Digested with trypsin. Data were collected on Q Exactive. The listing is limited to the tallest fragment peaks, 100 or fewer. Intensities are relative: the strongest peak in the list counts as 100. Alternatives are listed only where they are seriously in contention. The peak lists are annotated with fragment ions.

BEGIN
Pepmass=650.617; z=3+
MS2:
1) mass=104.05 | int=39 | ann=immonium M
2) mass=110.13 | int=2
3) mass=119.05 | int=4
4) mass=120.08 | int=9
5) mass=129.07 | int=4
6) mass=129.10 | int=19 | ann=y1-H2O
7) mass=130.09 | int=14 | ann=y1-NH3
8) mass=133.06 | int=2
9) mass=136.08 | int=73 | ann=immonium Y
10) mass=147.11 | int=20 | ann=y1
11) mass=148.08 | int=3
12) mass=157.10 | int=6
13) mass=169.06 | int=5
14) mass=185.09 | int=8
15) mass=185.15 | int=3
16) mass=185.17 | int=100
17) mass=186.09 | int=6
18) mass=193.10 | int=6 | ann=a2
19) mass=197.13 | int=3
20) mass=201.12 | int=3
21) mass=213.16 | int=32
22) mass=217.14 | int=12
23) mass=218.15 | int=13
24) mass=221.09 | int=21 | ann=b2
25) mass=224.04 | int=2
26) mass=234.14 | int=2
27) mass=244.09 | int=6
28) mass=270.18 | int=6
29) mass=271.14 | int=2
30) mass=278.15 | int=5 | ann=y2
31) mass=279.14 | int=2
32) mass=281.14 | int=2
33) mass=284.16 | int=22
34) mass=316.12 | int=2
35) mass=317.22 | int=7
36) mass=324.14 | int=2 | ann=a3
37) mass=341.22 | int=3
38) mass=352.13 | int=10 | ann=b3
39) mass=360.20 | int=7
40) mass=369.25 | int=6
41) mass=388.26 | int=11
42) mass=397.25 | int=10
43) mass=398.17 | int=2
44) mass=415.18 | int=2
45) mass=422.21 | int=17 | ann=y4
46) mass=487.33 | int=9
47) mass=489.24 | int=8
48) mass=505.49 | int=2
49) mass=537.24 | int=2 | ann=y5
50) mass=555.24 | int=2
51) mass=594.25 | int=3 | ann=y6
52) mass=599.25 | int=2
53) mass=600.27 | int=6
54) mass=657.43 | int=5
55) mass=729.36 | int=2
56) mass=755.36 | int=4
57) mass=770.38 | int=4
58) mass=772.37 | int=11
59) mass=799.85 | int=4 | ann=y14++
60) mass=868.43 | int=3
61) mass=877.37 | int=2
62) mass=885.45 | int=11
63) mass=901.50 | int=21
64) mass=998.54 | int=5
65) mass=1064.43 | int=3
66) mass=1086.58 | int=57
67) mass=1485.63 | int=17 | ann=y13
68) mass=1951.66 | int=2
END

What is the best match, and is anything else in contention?
YGMIYVDRDNEGN(deam)GSMK
Probability: 0.99